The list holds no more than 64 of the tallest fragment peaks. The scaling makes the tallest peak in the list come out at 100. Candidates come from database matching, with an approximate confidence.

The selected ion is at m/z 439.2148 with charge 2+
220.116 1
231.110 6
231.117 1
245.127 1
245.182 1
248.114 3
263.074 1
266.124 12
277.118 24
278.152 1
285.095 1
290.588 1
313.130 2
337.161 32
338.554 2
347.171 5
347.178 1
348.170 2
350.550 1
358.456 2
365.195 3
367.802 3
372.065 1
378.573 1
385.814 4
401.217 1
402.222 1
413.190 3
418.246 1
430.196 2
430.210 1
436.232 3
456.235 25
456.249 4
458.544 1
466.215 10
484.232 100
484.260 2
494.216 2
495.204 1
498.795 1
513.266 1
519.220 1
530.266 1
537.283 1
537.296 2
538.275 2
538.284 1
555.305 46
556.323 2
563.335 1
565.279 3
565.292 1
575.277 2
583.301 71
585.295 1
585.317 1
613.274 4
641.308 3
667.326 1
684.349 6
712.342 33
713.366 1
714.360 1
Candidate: HGAAFVEF (confident)
PTMs: none | Monoisotopic mass: 876.4130 Da | Precursor mass error: +2.3 ppm | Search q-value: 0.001 | Precursor neutral mass: 876.415 Da | Stretches of unproven order: H1-A3
Fragment ions: 484.232 -> b5, 583.301 -> b6, 555.305 -> a6, 712.342 -> b7, 337.161 -> b4, 456.235 -> a5, 277.118 -> y2-H2O, 266.124 -> b3, 466.215 -> b5-H2O, 684.349 -> a7, 347.171 -> internal GAAF, 248.114 -> b3-H2O, 430.210 -> prec-H2O²⁺, 565.292 -> b6-H2O

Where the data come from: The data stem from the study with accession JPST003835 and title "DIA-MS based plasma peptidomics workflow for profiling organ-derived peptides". Taxon: Mus musculus. Sample details: material: plasma; extract: endogenous peptide extract. The experiment did not involve protease digestion of the sample. The experiment used timsTOF HT as its mass spectrometer.